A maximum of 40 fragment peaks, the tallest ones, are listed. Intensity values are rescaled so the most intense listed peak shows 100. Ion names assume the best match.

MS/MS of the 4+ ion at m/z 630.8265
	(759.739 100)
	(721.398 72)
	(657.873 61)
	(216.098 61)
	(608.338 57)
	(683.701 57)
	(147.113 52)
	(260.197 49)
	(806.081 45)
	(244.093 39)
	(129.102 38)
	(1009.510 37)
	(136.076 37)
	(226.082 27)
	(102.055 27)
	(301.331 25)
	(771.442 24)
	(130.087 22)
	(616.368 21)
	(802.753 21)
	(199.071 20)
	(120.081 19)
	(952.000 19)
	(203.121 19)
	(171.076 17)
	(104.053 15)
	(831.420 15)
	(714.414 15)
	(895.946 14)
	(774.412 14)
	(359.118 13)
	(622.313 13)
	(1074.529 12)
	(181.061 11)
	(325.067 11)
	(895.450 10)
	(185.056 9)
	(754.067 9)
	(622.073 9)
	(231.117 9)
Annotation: y1 147.11, y2 260.20, y6 616.37, y11 2+ 608.34, y12 2+ 657.87, y13 2+ 714.41, y14 2+ 771.44, y18 3+ 683.70, y19 3+ 721.40, y20 3+ 759.74, y21 3+ 802.75, b2 244.09, b3 359.12, b14 2+ 831.42, b15 2+ 895.45, y1-H2O 129.10, y1-NH3 130.09, b2-H2O 226.08, a2 216.10, imm(E) 102.06, imm(M) 104.05, imm(Y) 136.08, b15 2+ isotope 895.95
Match: NEDLGRMYNLVSRIQDGLGELK
Confidence in the match: very high
Runners-up: none in contention
Molecular formula: C107H178N32O36S
Theoretical neutral mass: 2519.2802 Da
Mass error: -1.3 ppm
Bond coverage: 13 of 21
Source protein: Cullin-1 (Cul1, Q9WTX6)
Position in protein: 316-337
Taxon: Mus musculus
Order not fixed by the main ion series: G5-Y8, S12-I14, G17-E20

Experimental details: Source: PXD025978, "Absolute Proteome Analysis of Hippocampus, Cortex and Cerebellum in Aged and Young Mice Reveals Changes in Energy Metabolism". Material from Mus musculus was analysed. Conditions of this sample: strain: C57BL/10J; extract: SDS lysate, MED FASP LysC and trypsin digest. Cleavage enzyme: trypsin. Peptides were fragmented with HCD and the spectra were recorded on Q Exactive HF.